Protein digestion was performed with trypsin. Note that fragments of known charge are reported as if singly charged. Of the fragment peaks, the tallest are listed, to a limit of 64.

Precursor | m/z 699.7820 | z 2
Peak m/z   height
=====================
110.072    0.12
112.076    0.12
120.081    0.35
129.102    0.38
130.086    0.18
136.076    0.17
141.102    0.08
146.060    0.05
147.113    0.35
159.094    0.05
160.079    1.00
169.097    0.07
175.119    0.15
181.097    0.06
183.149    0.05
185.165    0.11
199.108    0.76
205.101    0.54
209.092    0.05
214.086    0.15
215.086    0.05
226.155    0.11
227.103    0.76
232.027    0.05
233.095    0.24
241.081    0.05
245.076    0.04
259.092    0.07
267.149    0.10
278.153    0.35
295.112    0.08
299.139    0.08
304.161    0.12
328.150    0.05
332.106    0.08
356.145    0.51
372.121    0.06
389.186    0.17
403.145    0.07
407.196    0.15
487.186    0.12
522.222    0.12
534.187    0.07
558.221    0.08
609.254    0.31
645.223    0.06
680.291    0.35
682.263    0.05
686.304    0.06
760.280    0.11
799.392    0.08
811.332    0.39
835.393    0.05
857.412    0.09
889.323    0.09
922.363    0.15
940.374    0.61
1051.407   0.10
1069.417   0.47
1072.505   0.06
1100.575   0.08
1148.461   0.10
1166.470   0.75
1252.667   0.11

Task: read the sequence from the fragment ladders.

Given a precursor m/z of 699.7820 and a charge of 2+, the neutral mass equals 1397.549 Da.

y ions read from the C-terminal end; the starting point is water plus a proton (19.018):
y1 147.113: +128.095 = K
y2 278.153: +131.040 = M
y3 407.196: +129.043 = E
y4 522.222: +115.026 = D
y5 609.254: +87.032 = S
y6 680.291: +71.037 = A
y7 811.332: +131.041 = M
y8 940.374: +129.042 = E
y9 1069.417: +129.043 = E
y10 1166.470: +97.053 = P
From the last y ion to the intact peptide (MH+): 232.09 = a gap (could be M + T, in either order)

These singly charged ions give only part of the sequence: <gap 232.09>PEEMASDEMK.

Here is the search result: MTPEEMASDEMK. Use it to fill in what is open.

232.09 = MT (calculated 232.088)
Total: 1397.551 Da calculated, 1397.549 Da from the precursor.

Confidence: confident
Interpreted peaks:
- y1-H2O, 129.10
- y1-NH3, 130.09
- y1, 147.11
- TP-H2O internal, 181.10
- TP internal, 199.11
- a2, 205.10
- PE-H2O internal, 209.09
- b2-H2O, 215.09
- PE internal, 227.10
- b2, 233.10
- EE-H2O internal, 241.08
- DE internal, 245.08
- EE internal, 259.09
- y2, 278.15
- TPE internal, 328.15
- SDE internal, 332.11
- PEE internal, 356.15
- y3-H2O, 389.19
- ASDE internal, 403.15
- y3, 407.20
- PEEM internal, 487.19
- y4, 522.22
- PEEMA internal, 558.22
- y5, 609.25
- y6, 680.29
- y7, 811.33
- y8-H2O, 922.36
- y8, 940.37
- y9-H2O, 1051.41
- y9, 1069.42
- y10-H2O, 1148.46
- y10, 1166.47